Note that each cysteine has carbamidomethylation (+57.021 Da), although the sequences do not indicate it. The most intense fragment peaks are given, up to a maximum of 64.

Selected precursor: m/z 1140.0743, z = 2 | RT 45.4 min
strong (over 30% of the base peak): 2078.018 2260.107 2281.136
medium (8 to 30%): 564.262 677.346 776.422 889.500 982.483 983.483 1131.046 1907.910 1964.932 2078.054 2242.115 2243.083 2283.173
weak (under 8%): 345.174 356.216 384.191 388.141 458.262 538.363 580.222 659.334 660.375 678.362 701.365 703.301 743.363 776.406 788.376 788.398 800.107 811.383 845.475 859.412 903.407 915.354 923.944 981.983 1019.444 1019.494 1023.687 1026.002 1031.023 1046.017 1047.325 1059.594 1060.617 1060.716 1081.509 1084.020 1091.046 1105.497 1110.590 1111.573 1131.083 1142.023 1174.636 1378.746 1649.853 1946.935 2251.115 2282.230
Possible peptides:
* TVIGSN(deam)GASDTTNGILVLSDTNK as its M+1 isotope | favoured, 80%
Neutral mass: 2278.134 Da (M+1 peak)
Fragment matches:
564.262	y5
677.346	y6
776.422	y7
889.500	y8
1059.594	y10
1907.910	y19
1964.932	y20
2078.018	y21
458.262	b5
788.376	b9
903.407	b10
1105.497	b12
345.174	y3-NH3
659.334	y6-H2O
1946.935	y20-H2O
1131.046	parent-NH3++

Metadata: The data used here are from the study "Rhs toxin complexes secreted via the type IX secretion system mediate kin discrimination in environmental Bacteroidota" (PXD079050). This one is from Chryseobacterium nematophagum. The sample was digested using trypsin. Acquisition was done on timsTOF HT.